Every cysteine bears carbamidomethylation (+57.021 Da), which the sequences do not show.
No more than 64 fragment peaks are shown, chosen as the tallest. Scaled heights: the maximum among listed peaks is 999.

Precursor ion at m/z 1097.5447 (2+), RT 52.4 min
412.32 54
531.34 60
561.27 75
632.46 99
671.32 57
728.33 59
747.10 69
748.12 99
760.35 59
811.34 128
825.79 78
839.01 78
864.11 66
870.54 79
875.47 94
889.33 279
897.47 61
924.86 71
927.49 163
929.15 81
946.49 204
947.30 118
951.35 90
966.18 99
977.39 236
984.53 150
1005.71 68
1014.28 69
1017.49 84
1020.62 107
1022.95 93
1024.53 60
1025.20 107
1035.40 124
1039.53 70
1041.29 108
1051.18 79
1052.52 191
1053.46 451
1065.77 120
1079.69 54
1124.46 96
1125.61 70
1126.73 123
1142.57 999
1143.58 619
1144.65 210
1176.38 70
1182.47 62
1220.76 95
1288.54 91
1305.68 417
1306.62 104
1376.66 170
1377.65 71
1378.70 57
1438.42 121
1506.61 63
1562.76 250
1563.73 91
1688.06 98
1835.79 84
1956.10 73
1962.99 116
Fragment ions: 412.32 is b4; 561.27 is y5; 632.46 is b6 or y6; 671.32 is b7-H2O; 728.33 is y7-H2O; 875.47 is y8; 889.33 is b9; 927.49 is y18++; 946.49 is y9; 947.30 is y9 isotope; 1024.53 is a10; 1041.29 is y20++; 1052.52 is b10; 1142.57 is y11; 1143.58 is y11 isotope; 1288.54 is y12-NH3; 1305.68 is y12; 1306.62 is y12 isotope; 1376.66 is y13; 1377.65 is y13 isotope; 1562.76 is y15 or b15; 1835.79 is y18-H2O; 1962.99 is b19
Rank 1: IQVAGYGEAYPVAENASNQGR, probability 99%
Monoisotopic mass: 2193.0451 Da
Precursor error: +13.6 ppm
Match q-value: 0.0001
Neutral mass: 2193.075 Da

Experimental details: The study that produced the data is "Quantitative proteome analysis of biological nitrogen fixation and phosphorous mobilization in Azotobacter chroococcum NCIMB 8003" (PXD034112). Sample conditions: organism: Azotobacter chroococcum; strain: NCIMB 8003; material: cells. Protease for the digest: trypsin. Fragmentation: CID; instrument: Orbitrap Fusion. Low-resolution MS/MS; allow 0.5 m/z on fragment masses.